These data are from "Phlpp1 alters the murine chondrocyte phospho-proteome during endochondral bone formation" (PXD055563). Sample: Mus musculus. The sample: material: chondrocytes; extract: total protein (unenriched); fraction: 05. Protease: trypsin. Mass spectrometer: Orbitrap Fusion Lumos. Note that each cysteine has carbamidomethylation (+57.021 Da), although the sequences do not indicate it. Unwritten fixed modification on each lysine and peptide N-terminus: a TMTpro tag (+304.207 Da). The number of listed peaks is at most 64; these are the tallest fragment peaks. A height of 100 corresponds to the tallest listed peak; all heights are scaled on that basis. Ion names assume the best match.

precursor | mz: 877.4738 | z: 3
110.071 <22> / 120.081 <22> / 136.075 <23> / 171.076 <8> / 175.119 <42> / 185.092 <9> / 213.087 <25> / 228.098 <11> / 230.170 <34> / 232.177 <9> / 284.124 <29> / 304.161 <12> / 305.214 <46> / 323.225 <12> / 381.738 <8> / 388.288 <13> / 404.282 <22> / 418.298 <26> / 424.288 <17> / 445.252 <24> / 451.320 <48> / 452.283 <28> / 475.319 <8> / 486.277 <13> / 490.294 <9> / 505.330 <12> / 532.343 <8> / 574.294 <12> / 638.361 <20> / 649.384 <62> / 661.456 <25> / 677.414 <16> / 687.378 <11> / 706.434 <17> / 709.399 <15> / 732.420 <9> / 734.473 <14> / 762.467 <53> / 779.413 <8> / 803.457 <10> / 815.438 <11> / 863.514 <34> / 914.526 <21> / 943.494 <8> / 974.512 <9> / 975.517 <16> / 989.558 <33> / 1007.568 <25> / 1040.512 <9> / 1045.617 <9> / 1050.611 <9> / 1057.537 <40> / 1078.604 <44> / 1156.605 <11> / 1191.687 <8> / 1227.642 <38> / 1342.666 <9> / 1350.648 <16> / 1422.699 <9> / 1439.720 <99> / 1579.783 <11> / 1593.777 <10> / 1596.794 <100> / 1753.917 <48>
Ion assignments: 175.119 = y1, 185.092 = int(PD-CO), 213.087 = int(PD), 284.124 = int(PDA), 305.214 = tag ion, 418.298 = b1, 445.252 = y4, 505.330 = b2, 574.294 = y5, 649.384 = b4, 687.378 = y6, 734.473 = a5, 762.467 = b5, 815.438 = y7, 863.514 = b6, 943.494 = y8, 989.558 = b8-H2O, 1007.568 = b8, 1040.512 = y9-NH3, 1050.611 = a9, 1057.537 = y9, 1078.604 = b9, 1156.605 = y10, 1191.687 = b10, 1227.642 = y11, 1342.666 = y12, 1422.699 = y13-NH3, 1439.720 = y13
Proposed peptide: LSSGLTSGALPDAVNQQLEAAQR, 99%
Formula: C105[13C]7H189N31[15N]2O39; Error: -0.0 ppm; Share of listed intensity explained: 52%; From protein: Dystonin (Dst, Q91ZU6); Precursor neutral mass: 2629.400 Da